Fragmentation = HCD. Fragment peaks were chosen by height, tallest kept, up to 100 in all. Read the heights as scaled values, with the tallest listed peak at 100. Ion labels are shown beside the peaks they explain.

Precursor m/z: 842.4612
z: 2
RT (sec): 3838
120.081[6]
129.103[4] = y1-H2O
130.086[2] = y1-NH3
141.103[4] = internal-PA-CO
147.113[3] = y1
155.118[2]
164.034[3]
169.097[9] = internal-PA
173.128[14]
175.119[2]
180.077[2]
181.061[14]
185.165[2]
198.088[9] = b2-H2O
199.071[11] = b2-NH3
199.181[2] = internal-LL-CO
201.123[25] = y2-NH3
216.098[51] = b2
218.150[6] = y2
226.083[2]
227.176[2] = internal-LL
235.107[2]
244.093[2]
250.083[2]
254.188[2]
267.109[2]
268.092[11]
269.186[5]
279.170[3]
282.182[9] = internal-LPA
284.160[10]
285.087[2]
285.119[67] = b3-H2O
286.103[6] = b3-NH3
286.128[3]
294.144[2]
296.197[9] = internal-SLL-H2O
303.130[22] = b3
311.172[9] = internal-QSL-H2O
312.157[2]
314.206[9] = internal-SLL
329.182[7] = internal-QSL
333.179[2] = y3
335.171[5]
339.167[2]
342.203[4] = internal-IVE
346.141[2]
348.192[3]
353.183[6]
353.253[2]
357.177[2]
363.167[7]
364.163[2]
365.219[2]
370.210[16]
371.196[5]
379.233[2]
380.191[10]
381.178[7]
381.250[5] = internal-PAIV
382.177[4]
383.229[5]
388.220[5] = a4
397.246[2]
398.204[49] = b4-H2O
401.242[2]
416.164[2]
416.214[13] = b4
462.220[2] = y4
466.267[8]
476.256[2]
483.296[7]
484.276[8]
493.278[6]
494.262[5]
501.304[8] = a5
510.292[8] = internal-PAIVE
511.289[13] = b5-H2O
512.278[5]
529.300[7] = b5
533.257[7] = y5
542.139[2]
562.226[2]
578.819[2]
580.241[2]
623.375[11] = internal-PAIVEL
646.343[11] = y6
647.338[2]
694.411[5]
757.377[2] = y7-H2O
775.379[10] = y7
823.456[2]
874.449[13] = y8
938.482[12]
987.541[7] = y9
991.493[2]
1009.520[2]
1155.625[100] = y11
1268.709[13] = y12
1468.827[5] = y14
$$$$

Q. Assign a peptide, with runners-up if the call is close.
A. SQSLLPAIVELAEDAK
Assignment confidence: near certain, 99%

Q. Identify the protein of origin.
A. Serine/threonine-protein phosphatase 2A 65 kDa regulatory subunit A alpha isoform (PPP2R1A, P30153), residues 401 to 416; number of other genes with the same peptide: 1.